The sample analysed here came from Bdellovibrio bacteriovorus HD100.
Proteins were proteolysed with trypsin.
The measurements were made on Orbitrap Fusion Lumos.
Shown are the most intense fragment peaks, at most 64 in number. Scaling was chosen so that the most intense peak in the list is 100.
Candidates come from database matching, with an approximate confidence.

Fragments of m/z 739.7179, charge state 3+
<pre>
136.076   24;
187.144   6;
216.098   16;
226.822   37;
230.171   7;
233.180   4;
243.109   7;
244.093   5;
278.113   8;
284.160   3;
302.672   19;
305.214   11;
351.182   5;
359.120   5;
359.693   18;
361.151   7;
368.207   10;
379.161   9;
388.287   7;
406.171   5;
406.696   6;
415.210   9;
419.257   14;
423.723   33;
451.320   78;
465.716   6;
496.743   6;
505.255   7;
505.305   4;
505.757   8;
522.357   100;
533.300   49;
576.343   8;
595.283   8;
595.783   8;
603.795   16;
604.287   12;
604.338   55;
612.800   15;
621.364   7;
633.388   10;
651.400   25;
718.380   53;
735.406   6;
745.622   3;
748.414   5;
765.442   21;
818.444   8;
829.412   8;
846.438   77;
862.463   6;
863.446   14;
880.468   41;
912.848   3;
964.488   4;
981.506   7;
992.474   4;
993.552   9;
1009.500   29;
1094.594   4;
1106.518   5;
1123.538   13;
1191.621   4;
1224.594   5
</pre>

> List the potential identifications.
(tmtpro)-NNANQYNTLDNEAK(tmtpro)
Estimated confidence: very high, 99%

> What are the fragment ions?
| m/z | ion |
|---|---|
| 136.076 | imm Y |
| 216.098 | NT internal |
| 243.109 | NQ internal |
| 244.093 | NE internal |
| 278.113 | YN internal |
| 305.214 | whole tag |
| 359.120 | DNE internal |
| 361.151 | YNT-H2O internal |
| 379.161 | YNT internal |
| 406.171 | NQY internal |
| 419.257 | b1 |
| 451.320 | y1 |
| 505.305 | a2 |
| 522.357 | y2 |
| 533.300 | b2 |
| 576.343 | a3 |
| 604.338 | b3 |
| 633.388 | y3-H2O |
| 651.400 | y3 |
| 718.380 | b4 |
| 748.414 | y4-NH3 |
| 765.442 | y4 |
| 818.444 | a5 |
| 829.412 | b5-NH3 |
| 846.438 | b5 |
| 862.463 | y5-H2O |
| 863.446 | y5-NH3 |
| 880.468 | y5 |
| 981.506 | a6 |
| 992.474 | b6-NH3 |
| 993.552 | y6 |
| 1009.500 | b6 |
| 1094.594 | y7 |
| 1106.518 | b7-NH3 |
| 1123.538 | b7 |
| 1191.621 | y8-NH3 |
| 1224.594 | b8 |

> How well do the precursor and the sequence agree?
From the calculated m/z, 739.7179, an error of 0.0 ppm follows.